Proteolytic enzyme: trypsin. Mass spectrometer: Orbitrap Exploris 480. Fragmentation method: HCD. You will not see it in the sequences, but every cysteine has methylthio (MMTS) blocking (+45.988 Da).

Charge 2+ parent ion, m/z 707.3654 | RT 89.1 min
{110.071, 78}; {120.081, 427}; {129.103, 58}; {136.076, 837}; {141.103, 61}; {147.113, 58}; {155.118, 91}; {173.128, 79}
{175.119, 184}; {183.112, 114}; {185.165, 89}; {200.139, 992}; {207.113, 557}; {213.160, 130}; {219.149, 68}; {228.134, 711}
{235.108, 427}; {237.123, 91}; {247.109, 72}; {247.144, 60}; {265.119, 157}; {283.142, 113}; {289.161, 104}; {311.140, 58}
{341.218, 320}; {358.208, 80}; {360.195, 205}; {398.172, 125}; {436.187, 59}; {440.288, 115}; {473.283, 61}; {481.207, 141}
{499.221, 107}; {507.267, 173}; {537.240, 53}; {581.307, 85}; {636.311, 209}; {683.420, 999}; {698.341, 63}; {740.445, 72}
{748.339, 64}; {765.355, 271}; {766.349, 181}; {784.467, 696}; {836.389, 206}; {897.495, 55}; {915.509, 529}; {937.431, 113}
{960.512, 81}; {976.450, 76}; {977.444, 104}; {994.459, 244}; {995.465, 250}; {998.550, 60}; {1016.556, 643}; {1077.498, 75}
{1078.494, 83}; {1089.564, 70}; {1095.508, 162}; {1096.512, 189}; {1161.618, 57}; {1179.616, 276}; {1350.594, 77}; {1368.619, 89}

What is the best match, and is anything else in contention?
* SFYTMTPLLGQR (high, 99%)

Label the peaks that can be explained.
y1 (175.119), y3 (360.195), y4 (473.283), y6 (683.420), y7 (784.467), y8 (915.509), y9 (1016.556), y10 (1179.616), b2 (235.108), b3 (398.172), b4 (499.221), y8-H2O (897.495), y9-H2O (998.550), y10-H2O (1161.618), y10-H2O(2+) (581.307), b4-H2O (481.207), a2 (207.113), int YT-CO (237.123), int YT-H2O (247.109), int YT (265.119), int FY-CO (283.142), int FY (311.140), immonium F (120.081), immonium Y (136.076)

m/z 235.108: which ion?
The ion b2 accounts for m/z 235.108: the first 2 residues (SF), charge 1+.

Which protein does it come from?
Epoxide hydrolase 1 (Ephx1, P07687), residues 256 to 267.

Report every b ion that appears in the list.
b2, b3 and b4.